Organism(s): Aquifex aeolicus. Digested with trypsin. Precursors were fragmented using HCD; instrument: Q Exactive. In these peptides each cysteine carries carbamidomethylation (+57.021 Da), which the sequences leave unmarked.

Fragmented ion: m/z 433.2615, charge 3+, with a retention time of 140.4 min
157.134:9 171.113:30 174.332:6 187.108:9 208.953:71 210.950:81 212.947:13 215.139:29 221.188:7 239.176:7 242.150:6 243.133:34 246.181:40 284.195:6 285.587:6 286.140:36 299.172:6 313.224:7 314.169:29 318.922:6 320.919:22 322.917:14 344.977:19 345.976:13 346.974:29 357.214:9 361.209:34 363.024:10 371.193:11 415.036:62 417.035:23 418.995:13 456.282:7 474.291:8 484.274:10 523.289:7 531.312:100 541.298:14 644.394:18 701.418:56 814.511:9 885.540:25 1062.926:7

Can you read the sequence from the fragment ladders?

Neutral precursor mass: 1296.763 Da, from m/z 433.2615 at charge 3+.

y series, C-terminal end first, starting from the mass of water plus a proton (19.018):
y2 246.181: +227.163 = a gap (could be K + V, in either order)
y3 361.209: +115.028 = D
y4 474.291: +113.082 = L/I
y5 531.312: +57.021 = G
y6 644.394: +113.082 = L/I
y7 701.418: +57.024 = G
y8 814.511: +113.093 = L/I
y9 885.540: +71.029 = A
Last y ion to whole peptide (MH+): 412.23 = residues not identified by this step

b ions in order from the N-terminus, measured from a proton (1.007):
b2 171.113: +170.106 = a gap (could be A + V, or G + L/I, in either order)
b3 284.195: +113.082 = L/I
b5 484.274: +200.079 = a gap (could be A + E, in either order)

From b 284.195, y 885.540 and the neutral mass: 129.04 = E

That gives [gap 170.106]LEALGLGLD[gap 227.163]; these steps do not settle the rest. Leu and Ile weigh the same, so both are written L.

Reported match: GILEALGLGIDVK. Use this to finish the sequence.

170.106: GI, 170.106 by calculation
227.163: VK, 227.163 by calculation
The whole peptide comes to 1296.765 Da, against 1296.763 measured.

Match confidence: near certain
Fragment annotation: b2 171.113, int. ALG 242.150, y2 246.181, b3 284.195, int. GID 286.140, int. LEA 314.169, y3 361.209, int. EALG 371.193, y4-H2O 456.282, y4 474.291, b5 484.274, y5 531.312, y6 644.394, y7 701.418, y8 814.511, y9 885.540